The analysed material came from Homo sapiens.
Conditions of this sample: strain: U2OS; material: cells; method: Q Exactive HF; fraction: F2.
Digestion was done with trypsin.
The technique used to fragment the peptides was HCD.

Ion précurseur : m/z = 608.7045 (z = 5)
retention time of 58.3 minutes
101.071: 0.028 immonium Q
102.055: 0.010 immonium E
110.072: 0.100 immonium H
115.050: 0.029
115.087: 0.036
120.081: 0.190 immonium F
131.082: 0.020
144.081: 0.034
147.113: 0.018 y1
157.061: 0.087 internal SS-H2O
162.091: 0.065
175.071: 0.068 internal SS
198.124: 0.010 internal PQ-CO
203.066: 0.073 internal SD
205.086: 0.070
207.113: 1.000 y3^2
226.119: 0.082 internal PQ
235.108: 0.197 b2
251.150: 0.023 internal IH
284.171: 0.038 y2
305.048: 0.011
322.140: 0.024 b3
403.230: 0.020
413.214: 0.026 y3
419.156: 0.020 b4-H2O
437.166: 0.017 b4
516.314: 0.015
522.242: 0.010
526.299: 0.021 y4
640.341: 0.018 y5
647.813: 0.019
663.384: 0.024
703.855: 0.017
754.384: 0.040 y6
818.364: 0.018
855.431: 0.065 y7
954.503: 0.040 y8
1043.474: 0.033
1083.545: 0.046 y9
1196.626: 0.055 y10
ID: SFSDPQSSTDRVGDIHILEVTNNLEHK with an M+1 precursor, probability 90%
From protein: Zinc finger and BTB domain-containing protein 5 (ZBTB5, O15062)